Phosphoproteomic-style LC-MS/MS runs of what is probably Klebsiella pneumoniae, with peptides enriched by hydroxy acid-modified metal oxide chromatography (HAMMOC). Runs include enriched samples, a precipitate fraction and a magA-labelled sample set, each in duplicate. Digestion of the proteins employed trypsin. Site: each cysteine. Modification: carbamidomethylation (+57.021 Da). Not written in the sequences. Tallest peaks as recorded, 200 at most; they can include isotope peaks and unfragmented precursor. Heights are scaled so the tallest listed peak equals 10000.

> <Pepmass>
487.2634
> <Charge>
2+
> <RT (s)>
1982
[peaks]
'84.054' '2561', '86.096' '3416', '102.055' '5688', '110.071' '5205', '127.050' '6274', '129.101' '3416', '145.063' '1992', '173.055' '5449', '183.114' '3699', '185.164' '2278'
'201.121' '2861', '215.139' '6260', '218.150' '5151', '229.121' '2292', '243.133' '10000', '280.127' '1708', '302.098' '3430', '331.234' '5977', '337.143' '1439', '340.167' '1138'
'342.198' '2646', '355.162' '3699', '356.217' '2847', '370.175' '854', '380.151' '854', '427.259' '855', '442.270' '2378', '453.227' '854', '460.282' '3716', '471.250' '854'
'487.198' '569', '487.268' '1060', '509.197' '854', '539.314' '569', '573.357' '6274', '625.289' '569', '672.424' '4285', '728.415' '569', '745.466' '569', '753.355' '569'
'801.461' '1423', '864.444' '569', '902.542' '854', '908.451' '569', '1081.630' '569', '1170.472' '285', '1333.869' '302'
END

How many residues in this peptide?
It contains 9 residues.

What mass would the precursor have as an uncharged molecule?
972.512 Da. Working: subtract the proton mass 1.00728 from the m/z, then multiply by 2.

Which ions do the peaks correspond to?
218.15	y2 +AK
331.23	y3 +L
460.28	y4 +E
573.36	y5 +I
672.42	y6 +V
801.46	y7 +E
173.06	b2 +GD
302.10	b3 +E
129.10	y1-H2O
201.12	y2-NH3
442.27	y4-H2O
625.29	b6-H2O
145.06	a2
487.27	p 2+
342.20	internal EVI
356.22	internal IEL
427.26	internal IELA
471.25	internal EVIE
86.10	imm(L/I)
102.06	imm(E)

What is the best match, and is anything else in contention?
GDEVIELAK
P(correct): 0.99

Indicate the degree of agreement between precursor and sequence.
We calculate m/z 487.2637, so the error is -0.5 ppm.